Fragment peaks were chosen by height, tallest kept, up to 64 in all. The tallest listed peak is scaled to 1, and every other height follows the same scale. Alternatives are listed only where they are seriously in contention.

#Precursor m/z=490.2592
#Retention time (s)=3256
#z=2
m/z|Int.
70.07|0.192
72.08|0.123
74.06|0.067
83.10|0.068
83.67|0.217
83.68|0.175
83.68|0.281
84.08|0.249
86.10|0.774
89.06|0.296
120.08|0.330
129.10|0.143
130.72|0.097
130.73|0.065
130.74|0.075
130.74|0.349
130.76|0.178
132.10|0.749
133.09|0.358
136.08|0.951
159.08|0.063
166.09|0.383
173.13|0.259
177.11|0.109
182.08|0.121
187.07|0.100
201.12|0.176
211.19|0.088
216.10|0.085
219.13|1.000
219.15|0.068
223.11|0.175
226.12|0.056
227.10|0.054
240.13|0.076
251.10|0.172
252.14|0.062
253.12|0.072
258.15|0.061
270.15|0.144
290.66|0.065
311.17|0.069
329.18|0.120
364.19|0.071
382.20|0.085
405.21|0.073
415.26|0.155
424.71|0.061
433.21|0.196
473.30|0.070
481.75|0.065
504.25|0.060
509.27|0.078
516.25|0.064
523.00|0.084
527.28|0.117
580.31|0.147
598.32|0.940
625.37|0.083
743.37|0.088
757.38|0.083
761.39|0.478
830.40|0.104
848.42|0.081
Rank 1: KEAPTAYSL (0.99)
Formula: C44H70N10O15
Monoisotopic mass: 978.5022 Da
Error: +1.7 ppm
Bond coverage: 6 of 8
Observed mass: 978.504 Da
Marked peaks: 132.10 y(1) +L | 219.13 y(2) +S | 382.20 y(3) +Y | 258.15 b(2) +KE | 329.18 b(3) +A | 527.28 b(5) +PT | 598.32 b(6) +A | 761.39 b(7) +Y | 848.42 b(8) +S | 424.71 b(8)^2 | 201.12 y(2)-18 | 364.19 y(3)-18 | 240.13 b(2)-18 | 311.17 b(3)-18 | 509.27 b(5)-18 | 580.31 b(6)-18 | 290.66 b(6)-18^2 | 743.37 b(7)-18 | 830.40 b(8)-18 | 481.75 precursor-17^2 | 223.11 int(YS-28) | 251.10 int(YS) | 252.14 int(APT-18) | 270.15 int(APT) | 433.21 int(PTAY) | 70.07 imm P | 74.06 imm T | 84.08 imm K-17 | 86.10 imm L/I | 136.08 imm Y

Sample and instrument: Organism(s): Homo sapiens. Conditions of this sample: material: xenograft tumor from NSG mouse; clinical group: acute myeloid leukemia; extract: MHC class I peptides. The peptides were not produced by a protease digestion step. Spectrometer: Q Exactive HF.